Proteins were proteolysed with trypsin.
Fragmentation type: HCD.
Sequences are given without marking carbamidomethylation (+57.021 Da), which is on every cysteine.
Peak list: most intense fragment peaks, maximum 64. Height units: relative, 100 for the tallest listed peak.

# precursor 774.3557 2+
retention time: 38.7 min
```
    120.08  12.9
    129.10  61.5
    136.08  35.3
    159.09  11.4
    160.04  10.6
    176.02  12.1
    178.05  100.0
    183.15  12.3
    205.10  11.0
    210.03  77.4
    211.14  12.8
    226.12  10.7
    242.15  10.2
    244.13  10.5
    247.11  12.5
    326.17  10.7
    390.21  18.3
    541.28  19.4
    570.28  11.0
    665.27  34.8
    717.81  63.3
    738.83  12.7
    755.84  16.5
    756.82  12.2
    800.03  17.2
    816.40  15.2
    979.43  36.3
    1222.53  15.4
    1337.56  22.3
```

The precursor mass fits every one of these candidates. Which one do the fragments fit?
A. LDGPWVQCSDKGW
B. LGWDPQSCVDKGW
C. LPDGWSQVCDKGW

Result: C, LPDGWSQVCDKGW.

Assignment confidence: 99%
Interpreted peaks:
  717.81 y12^2+
  979.43 y8
  665.27 y5
  1337.56 y11
  390.21 y3
  1222.53 y10
  211.14 b2
  183.15 a2
  159.09 W immonium
  205.10 y1
  326.17 b3